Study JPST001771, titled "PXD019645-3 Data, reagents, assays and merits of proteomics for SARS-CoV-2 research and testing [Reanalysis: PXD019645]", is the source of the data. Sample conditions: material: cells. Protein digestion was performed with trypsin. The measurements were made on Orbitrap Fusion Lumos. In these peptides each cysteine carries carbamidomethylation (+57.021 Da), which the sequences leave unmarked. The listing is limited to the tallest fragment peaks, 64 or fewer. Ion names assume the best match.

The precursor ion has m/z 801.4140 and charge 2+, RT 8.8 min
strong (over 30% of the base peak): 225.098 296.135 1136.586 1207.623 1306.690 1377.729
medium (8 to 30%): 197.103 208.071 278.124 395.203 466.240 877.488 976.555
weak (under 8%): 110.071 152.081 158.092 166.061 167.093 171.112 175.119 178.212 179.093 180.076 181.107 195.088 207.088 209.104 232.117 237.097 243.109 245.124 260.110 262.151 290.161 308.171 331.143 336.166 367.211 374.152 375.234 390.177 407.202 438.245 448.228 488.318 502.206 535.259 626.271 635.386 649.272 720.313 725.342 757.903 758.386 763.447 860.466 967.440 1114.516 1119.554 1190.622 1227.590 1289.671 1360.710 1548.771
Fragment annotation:
175.119 y1+
262.151 y2+
375.234 y3+
488.318 y4+
635.386 y5+
763.447 y6+
877.488 y7+
976.555 y8+
1136.586 y9+
1207.623 y10+
1306.690 y11+
1377.729 y12+
757.903 y13++
225.098 b2+
296.135 b3+
395.203 b4+
466.240 b5+
626.271 b6+
725.342 b7+
967.440 b9+
1114.516 b10+
1227.590 b11+
158.092 y1-NH3+
245.124 y2-NH3+
860.466 y7-NH3+
1119.554 y9-NH3+
1289.671 y11-NH3+
1360.710 y12-NH3+
207.088 b2-H2O+
278.124 b3-H2O+
448.228 b5-H2O+
197.103 a2+
367.211 a4+
438.245 a5+
171.112 int. AV
181.107 int. HA-CO
209.104 int. HA
243.109 int. NQ
308.171 int. HAV
331.143 int. VAC
390.177 int. NQF
502.206 int. CVNQ
110.071 imm(H)
ID: SHAVACVNQFIISR
Estimated probability: 0.99
PTMs: only the fixed ones; Molecular formula: C69H112N22O20S; Explained intensity: 91%; Observed mass: 1600.813 Da